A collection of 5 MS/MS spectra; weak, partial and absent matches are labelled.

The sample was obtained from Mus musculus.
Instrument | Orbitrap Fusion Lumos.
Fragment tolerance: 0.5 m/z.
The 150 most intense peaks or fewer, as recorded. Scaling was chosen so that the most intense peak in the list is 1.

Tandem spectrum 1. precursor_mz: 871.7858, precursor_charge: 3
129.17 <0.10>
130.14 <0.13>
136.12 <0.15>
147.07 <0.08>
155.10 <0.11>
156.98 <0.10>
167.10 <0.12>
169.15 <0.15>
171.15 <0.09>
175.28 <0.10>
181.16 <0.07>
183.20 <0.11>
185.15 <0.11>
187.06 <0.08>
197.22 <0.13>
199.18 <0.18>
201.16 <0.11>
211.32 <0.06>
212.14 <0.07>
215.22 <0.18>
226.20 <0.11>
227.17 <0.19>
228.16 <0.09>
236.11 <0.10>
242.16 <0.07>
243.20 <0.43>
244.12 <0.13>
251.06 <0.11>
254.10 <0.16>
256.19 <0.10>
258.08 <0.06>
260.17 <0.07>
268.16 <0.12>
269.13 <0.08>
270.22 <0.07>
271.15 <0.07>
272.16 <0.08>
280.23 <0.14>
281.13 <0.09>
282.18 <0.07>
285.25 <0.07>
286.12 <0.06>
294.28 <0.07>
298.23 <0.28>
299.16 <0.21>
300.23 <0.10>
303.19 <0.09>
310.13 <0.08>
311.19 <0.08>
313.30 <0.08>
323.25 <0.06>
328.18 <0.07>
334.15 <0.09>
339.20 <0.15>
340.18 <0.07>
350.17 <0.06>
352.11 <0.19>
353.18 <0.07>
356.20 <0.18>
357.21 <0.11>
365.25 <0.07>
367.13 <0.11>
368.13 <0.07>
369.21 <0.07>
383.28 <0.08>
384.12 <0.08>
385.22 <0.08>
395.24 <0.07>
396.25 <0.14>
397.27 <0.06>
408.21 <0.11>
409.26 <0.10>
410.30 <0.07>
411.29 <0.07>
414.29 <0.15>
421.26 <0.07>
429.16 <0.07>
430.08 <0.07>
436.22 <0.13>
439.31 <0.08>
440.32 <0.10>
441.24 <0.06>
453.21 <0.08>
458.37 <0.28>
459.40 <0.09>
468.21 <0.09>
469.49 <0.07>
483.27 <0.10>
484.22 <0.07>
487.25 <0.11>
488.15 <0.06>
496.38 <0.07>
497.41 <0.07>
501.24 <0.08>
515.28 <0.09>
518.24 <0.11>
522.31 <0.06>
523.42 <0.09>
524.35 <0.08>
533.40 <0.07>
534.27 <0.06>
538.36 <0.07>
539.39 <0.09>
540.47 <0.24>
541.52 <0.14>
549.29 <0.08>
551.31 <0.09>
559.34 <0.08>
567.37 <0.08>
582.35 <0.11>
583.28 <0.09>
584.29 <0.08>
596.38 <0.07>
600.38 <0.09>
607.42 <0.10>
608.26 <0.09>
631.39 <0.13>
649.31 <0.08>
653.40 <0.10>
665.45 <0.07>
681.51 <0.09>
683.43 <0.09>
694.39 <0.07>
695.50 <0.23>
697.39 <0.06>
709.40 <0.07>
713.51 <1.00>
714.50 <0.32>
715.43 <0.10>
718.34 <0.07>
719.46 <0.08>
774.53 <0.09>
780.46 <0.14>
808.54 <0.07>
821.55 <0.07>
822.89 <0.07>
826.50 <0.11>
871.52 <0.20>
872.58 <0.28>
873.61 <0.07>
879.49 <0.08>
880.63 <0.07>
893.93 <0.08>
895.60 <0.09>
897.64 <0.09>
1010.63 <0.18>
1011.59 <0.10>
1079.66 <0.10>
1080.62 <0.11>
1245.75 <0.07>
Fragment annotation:
- 129.17: y1-H2O
- 130.14: y1-NH3
- 147.07: y1
- 181.16: y3++
- 215.22: a2
- 243.20: b2
- 260.17: y2
- 356.20: b3
- 440.32: y4-H2O
- 458.37: y4
- 459.40: y4 13C
- 559.34: y5
- 653.40: b6
- 681.51: y13++
- 695.50: y7-H2O
- 713.51: y7
- 714.50: y7 13C
- 774.53: y15++
- 808.54: y8-H2O
- 826.50: y8
- 895.60: y9-H2O
- 1010.63: y10
- 1011.59: y10 13C
- 1079.66: y11-H3PO4
Sequence: IEIPVTPTSQSVPSS[Phospho]PSIPGTPTLK
Est. probability: 70%
Close rivals: IEIPVTPTSQSVPS[Phospho]SPSIPGTPTLK - 15%
The fragments leave the site open.

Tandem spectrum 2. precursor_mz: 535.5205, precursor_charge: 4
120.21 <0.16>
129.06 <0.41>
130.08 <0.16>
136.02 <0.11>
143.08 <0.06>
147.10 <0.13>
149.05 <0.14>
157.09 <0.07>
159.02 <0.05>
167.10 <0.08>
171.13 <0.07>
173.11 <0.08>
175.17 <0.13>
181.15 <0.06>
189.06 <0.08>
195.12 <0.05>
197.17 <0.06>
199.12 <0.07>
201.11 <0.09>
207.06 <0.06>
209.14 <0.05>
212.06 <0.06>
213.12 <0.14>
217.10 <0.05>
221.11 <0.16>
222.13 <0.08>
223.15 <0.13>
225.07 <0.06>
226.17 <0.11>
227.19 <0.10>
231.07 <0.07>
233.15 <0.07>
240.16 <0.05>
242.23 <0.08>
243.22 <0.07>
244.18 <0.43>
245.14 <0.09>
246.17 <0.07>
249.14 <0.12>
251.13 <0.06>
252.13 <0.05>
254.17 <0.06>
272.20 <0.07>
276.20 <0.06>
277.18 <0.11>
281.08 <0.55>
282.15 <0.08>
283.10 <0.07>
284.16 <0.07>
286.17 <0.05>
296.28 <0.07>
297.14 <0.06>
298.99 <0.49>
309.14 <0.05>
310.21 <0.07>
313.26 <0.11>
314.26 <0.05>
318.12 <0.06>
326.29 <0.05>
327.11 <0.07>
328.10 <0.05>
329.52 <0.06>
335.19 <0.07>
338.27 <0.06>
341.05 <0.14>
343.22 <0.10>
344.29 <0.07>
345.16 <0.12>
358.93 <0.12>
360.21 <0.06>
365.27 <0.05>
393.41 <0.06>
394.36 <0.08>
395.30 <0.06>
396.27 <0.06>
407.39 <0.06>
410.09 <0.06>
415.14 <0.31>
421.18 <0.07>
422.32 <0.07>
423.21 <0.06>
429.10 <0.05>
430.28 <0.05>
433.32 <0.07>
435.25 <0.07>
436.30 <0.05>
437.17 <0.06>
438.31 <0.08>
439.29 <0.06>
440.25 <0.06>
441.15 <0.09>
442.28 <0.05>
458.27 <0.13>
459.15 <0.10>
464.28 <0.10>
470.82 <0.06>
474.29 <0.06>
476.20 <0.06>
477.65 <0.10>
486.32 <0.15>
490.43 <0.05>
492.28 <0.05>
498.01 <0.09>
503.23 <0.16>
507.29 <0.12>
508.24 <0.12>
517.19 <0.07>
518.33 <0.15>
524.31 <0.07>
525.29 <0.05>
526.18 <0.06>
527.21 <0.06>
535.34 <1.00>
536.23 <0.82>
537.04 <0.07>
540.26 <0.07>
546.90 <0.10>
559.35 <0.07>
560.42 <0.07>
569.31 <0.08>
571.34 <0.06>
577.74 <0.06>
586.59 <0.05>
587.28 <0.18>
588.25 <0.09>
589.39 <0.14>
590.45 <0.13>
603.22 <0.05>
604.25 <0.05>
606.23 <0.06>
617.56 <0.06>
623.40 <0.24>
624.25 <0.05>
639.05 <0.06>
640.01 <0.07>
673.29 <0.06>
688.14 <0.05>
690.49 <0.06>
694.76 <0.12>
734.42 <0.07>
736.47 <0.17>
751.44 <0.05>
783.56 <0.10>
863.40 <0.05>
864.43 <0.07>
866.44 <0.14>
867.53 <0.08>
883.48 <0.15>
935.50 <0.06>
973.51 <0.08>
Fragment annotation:
- 120.21: imm. F
- 129.06: y1-H2O
- 147.10: y1
- 244.18: y2
- 343.22: y3
- 345.16: b3
- 441.15: b4-NH3 or y4-NH3
- 458.27: y4 or b4
- 546.90: y9++
- 571.34: y5
- 587.28: b5
- 639.05: y11++
- 734.42: b6
- 863.40: b7
- 866.44: y8-H3PO4
- 867.53: y8-H3PO4 13C
Sequence: KSELEFEALKT[Phospho]PDLDVPK
Est. probability: 99%
Error: -0.9 ppm
Matched intensity: 15%
Bonds covered: 9 of 17
Order taken from the database: K1-E3, L4-E5, A8-L9, K10-D13, L14-D15

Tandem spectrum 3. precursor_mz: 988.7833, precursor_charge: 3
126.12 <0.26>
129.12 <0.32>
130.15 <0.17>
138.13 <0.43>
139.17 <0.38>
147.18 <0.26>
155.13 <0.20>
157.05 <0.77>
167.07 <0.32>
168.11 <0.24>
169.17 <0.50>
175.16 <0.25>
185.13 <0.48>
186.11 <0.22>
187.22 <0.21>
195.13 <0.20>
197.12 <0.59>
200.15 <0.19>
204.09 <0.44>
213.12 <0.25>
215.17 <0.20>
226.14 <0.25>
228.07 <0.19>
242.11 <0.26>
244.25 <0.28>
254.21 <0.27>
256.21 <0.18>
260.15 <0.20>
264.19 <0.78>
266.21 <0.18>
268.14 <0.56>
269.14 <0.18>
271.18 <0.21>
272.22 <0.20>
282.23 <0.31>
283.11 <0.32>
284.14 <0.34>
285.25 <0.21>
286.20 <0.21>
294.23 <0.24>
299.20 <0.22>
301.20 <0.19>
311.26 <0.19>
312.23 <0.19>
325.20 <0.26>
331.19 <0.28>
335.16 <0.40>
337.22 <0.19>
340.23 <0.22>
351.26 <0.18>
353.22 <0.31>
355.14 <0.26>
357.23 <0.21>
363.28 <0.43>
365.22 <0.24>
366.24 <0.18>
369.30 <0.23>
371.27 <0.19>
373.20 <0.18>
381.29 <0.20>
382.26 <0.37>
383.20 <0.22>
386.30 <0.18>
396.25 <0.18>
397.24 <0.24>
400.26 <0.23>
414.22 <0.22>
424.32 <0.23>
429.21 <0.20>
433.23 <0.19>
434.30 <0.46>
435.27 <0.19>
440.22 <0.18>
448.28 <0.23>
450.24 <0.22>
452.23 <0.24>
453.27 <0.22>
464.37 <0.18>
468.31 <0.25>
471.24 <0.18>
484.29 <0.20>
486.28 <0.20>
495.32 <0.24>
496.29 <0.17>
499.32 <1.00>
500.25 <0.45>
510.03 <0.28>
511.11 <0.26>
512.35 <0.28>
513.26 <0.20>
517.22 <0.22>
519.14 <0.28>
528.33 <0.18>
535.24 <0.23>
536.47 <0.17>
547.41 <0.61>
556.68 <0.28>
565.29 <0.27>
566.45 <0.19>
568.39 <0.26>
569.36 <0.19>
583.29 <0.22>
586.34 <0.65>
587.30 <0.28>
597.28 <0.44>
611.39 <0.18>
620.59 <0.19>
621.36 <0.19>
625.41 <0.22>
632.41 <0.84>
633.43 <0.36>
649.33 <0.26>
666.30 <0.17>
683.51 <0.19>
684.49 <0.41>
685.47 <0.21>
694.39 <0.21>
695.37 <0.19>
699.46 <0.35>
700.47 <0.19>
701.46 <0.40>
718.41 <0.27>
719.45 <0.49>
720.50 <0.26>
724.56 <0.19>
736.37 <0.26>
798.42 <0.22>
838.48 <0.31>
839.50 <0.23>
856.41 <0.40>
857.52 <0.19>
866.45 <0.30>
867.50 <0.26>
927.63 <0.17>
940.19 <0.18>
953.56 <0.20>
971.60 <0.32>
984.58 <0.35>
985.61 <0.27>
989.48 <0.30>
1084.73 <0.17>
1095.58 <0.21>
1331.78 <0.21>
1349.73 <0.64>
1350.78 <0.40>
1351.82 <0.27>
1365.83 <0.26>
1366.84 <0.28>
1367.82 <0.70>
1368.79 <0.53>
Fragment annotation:
- 129.12: y1-H2O
- 147.18: y1
- 157.05: a2
- 167.07: b2-H2O
- 185.13: b2
- 254.21: a3
- 260.15: y2
- 264.19: b3-H2O
- 282.23: b3
- 363.28: b4-H2O
- 381.29: b4
- 434.30: b5-H2O
- 448.28: y4
- 452.23: b5
- 565.29: b6-H2O
- 583.29: b6
- 586.34: y17+++
- 632.41: y6
- 633.43: y6 13C
- 684.49: y13++
- 694.39: b7-H2O or y20+++
- 719.45: y7
- 720.50: y7 13C
- 838.48: y24+++ or y8-H2O
- 856.41: y8
- 857.52: y8 13C
- 866.45: b9-H2O
- 971.60: y9
- 1084.73: y10
- 1367.82: y13
- 1368.79: y13 13C
Sequence: SPPVAMETAS[Phospho]TGM[Oxidation]AAVPDALDHSPSSTLK
Est. probability: 45%
Close rivals: SPPVAMETAST[Phospho]GM[Oxidation]AAVPDALDHSPSSTLK - 25%; SPPVAMET[Phospho]ASTGM[Oxidation]AAVPDALDHSPSSTLK - 20%
The fragments leave the site open.

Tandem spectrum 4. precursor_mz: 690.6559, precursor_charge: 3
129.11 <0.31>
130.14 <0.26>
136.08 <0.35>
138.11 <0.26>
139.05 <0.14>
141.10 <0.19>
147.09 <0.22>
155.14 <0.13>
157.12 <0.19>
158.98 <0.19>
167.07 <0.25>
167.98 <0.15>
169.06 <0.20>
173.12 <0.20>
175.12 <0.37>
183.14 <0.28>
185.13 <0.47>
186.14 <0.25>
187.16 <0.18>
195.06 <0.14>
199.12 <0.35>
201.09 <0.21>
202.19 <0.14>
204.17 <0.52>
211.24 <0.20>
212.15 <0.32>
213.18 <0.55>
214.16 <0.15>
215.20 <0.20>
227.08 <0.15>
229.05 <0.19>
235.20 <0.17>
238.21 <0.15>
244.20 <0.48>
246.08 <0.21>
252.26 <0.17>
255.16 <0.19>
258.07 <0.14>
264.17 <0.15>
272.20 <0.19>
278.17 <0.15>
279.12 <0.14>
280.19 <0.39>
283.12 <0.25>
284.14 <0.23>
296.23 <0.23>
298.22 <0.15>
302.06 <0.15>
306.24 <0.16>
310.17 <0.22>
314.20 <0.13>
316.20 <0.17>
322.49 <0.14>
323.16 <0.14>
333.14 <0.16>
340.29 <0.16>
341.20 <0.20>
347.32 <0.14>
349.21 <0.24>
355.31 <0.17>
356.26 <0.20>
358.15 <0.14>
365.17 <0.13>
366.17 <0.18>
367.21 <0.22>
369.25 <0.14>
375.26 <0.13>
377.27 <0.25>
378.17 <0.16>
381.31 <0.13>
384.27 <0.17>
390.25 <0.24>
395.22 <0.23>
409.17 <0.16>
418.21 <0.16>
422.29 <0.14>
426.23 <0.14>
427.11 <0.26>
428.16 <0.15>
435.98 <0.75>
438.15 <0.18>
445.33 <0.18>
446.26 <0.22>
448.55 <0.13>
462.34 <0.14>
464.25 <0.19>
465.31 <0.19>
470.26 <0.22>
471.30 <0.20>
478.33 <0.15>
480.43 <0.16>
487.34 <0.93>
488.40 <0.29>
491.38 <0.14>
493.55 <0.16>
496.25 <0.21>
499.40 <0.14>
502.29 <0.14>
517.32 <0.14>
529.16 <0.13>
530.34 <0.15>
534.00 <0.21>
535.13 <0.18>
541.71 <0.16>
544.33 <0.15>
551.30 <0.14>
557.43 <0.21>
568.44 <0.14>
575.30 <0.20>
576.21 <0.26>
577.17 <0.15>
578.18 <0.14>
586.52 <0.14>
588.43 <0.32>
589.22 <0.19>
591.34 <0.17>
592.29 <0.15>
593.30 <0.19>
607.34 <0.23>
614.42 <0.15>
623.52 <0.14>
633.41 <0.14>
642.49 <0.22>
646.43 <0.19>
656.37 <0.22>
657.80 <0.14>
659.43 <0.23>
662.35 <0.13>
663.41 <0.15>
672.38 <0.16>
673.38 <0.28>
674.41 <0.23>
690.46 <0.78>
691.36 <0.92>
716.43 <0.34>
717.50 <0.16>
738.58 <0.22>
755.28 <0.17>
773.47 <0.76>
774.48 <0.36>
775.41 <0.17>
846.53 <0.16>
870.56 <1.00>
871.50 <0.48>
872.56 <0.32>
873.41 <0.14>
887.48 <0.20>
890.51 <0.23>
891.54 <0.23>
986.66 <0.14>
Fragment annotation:
- 175.12: y1
- 199.12: b2-H3PO4
- 244.20: y5++
- 296.23: b3-H3PO4
- 366.17: a3
- 390.25: y4
- 435.98: y10++
- 487.34: y5
- 488.40: y5 13C
- 493.55: y11++
- 588.43: y6
- 591.34: y13++
- 659.43: y7
- 673.38: b6-H2O
- 716.43: y8
- 717.50: y8 13C
- 773.47: y9
- 774.48: y9 13C
- 870.56: y10
- 871.50: y10 13C
- 890.51: b9-H3PO4
Sequence: ES[Phospho]PLSPPTVPDPGGATPGSAR
Est. probability: 55%
Close rivals: ESPLS[Phospho]PPTVPDPGGATPGSAR - 45%
The fragments leave the site open.

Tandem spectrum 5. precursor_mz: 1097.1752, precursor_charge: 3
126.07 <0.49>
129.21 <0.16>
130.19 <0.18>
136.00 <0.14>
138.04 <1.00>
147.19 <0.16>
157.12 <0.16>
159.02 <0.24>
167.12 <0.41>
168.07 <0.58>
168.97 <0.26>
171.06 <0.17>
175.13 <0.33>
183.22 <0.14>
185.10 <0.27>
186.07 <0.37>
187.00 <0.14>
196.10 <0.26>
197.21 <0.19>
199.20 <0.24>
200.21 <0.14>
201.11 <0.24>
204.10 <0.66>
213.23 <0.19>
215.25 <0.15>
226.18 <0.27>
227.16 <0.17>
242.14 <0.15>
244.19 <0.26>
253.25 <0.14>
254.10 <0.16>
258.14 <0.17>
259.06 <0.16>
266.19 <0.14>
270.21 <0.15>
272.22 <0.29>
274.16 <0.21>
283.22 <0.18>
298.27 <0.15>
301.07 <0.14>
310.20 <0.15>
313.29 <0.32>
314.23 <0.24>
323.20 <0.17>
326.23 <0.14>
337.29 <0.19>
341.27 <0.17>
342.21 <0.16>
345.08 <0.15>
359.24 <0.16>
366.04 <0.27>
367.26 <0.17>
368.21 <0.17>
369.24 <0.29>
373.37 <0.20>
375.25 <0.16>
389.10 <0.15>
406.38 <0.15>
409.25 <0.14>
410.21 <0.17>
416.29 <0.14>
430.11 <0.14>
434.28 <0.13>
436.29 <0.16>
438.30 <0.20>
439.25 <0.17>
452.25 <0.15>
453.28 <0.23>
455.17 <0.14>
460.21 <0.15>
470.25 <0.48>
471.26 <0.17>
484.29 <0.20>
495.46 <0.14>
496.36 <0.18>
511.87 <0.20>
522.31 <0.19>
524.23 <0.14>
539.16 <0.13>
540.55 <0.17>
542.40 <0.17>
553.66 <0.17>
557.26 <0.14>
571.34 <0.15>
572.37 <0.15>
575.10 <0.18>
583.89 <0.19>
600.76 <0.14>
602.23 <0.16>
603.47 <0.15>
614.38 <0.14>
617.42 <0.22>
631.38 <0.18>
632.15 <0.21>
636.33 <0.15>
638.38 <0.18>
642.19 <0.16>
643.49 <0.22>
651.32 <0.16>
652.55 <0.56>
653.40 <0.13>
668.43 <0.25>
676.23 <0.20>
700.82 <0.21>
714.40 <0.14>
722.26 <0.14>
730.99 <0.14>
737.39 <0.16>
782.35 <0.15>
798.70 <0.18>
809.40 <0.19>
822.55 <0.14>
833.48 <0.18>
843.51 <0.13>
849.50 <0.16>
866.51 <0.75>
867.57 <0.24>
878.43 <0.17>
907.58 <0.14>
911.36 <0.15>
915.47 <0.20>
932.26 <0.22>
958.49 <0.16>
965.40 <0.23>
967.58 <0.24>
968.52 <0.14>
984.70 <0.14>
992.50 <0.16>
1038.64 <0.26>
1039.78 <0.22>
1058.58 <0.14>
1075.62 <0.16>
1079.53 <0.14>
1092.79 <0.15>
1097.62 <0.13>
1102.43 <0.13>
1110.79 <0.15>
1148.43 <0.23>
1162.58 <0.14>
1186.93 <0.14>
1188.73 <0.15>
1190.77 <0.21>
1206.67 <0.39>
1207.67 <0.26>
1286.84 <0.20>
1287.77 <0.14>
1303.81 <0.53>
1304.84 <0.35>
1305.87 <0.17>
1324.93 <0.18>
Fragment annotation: none made
Sequence: no confident match